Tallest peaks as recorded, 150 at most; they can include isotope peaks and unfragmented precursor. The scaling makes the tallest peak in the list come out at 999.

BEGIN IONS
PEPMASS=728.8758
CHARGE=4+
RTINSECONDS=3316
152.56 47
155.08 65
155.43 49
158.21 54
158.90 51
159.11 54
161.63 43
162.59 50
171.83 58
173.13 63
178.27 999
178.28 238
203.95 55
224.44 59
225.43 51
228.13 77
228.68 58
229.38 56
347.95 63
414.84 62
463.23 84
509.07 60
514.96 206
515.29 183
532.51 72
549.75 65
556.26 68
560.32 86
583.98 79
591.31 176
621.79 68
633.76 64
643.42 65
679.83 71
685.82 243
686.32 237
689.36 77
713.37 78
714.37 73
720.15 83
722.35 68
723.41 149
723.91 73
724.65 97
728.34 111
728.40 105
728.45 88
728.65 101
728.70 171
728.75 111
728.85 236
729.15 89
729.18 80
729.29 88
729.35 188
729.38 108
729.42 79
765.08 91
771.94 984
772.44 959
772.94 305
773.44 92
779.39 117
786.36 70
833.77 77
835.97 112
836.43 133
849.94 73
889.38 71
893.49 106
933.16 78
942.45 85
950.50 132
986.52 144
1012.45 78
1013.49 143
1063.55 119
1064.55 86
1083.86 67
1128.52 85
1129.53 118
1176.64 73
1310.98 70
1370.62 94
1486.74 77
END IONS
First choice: KSEVFSTYADNQPGVLIQVFEGERAK
P(correct): 99%
PTMs: none; Theoretical neutral mass: 2911.4716 Da; Precursor error: +0.9 ppm; Matched intensity: 48%; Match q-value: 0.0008; From protein: Heat shock protein SSA2 (SSA2, P10592); Taxon: Saccharomyces cerevisiae; Order taken from the database: K1-F5, S6-T7, G14-L16, Q18-V19, G22-K26
Marked peaks:
m/z 560.32: y5
m/z 689.36: y6
m/z 836.43: y7
m/z 1063.55: y9
m/z 1176.64: y10
m/z 723.41: y13^2+
m/z 771.94: y14^2+
m/z 514.96: y14^3+
m/z 835.97: y15^2+
m/z 950.50: y17^2+
m/z 591.31: b5
m/z 779.39: b7
m/z 942.45: b8
m/z 1013.49: b9
m/z 1128.52: b10
m/z 621.79: b11^2+
m/z 1370.62: b12
m/z 685.82: b12^2+
m/z 155.08: internal PG
m/z 228.13: internal QV
m/z 515.29: y14^3+ iso1
m/z 686.32: b12^2+ iso1
m/z 723.91: y13^2+ iso1
m/z 772.44: y14^2+ iso1
m/z 772.94: y14^2+ iso2
m/z 773.44: y14^2+ iso3
m/z 1064.55: y9 iso1
m/z 1129.53: b10 iso1

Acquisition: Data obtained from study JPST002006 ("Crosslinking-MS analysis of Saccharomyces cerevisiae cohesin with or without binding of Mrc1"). The sample under study is from Saccharomyces cerevisiae. Crosslinking mass spectrometry of purified Saccharomyces cerevisiae cohesin mixed with the replication fork factors Tof1-Csm3 and Chl1, with or without Mrc1, was used to map direct protein contacts between replisome components and cohesin. Crosslinked peptides were enriched by size exclusion chromatography fractionation before LC-MS. Conditions of this sample: material: purified proteins (cohesin, Tof1-Csm3, Chl1); treatment: with Mrc1; extract: size exclusion chromatography crosslink enrichment; fraction: SEC fraction 7. The protease used was trypsin. Instrument of acquisition: Orbitrap Fusion Lumos.